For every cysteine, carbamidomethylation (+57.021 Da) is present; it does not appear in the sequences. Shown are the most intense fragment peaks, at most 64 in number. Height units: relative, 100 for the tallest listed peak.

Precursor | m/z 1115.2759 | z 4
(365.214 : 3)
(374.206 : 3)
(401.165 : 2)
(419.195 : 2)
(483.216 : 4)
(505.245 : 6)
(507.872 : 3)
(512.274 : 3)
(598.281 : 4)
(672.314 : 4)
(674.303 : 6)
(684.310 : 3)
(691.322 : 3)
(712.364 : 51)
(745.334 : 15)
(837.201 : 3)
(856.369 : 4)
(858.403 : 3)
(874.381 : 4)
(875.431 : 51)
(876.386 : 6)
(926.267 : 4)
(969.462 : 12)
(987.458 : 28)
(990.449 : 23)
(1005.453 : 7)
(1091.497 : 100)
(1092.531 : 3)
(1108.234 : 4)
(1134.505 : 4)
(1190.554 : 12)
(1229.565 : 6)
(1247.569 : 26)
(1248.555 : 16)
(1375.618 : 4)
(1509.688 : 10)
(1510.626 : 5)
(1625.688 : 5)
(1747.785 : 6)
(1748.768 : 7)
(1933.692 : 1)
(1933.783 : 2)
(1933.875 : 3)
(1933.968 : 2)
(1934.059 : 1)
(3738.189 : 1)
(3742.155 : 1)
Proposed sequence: EIADKDSDIPYPGSSTAPIYMWSPVIDGDFVTDYPYSAFK - 90%
Modified residues: none
Chemical formula: C206H293N43O66S
Theoretical neutral mass: 4457.0614 Da
Precursor mass error: +2.9 ppm
Intensity explained: 76%
Bonds covered: 13 of 39
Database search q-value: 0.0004
Source protein: Carboxylic ester hydrolase (SMACR_01444, A0A8S8ZVR4)
Protein positions: 277-316
Observed mass: 4457.074 Da
Fragment assignments:
365.21 y3
374.21 IPY internal
401.17 IDGD internal
505.25 PIYM internal
598.28 y5-NH3
672.31 b6
691.32 PIYMW internal
712.36 y6
856.37 b8-H2O
858.40 y7-NH3
874.38 b8
875.43 y7
969.46 b9-H2O
987.46 b9
990.45 y8
1091.50 y9
1190.55 y10
1229.57 b11-H2O
1247.57 b11
1509.69 y13
1747.79 b17
1933.88 y17

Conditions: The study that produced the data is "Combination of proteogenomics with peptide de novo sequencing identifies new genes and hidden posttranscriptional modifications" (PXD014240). Origin (species): Sordaria macrospora. Conditions of this sample: strain: R19027 (wild type); genotype: wild type; genome: PRJNA391581; material: mycelium; time: 7 days; medium: BMM liquid medium; method: trypsin digestion, pH 8. Peptides were generated by digestion with trypsin.